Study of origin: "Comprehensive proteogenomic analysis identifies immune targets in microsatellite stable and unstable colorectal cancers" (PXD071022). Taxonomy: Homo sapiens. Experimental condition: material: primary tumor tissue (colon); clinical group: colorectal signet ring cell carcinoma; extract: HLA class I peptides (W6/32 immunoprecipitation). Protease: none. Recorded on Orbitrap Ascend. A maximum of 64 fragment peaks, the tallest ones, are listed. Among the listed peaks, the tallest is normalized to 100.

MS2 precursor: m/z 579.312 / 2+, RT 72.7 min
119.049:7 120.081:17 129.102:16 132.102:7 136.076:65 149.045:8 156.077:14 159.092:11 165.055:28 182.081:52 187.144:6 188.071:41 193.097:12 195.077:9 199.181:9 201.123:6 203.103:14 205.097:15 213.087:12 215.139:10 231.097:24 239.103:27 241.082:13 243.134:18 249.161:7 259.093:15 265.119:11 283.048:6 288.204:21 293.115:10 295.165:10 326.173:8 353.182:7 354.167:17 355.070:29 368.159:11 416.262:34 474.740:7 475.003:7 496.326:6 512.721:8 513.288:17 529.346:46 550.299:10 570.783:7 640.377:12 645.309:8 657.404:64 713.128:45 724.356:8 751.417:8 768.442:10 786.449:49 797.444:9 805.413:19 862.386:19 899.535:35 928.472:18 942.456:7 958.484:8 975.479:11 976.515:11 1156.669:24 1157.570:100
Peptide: EELEQLQRL [high, 99%]
Modifications: none
Formula: C49H84N14O18
Cleavages seen: 7 of 8
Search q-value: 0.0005
Organism: Homo sapiens
Observed mass: 1156.609 Da
Ion assignments:
| m/z | ion |
|---|---|
| 132.102 | y1 |
| 231.097 | a2 |
| 241.082 | b2-H2O |
| 259.093 | b2 |
| 288.204 | y2 |
| 354.167 | b3-H2O |
| 416.262 | y3 |
| 529.346 | y4 |
| 640.377 | y5-NH3 |
| 657.404 | y5 |
| 724.356 | b6-H2O |
| 768.442 | y6-H2O |
| 786.449 | y6 |
| 899.535 | y7 |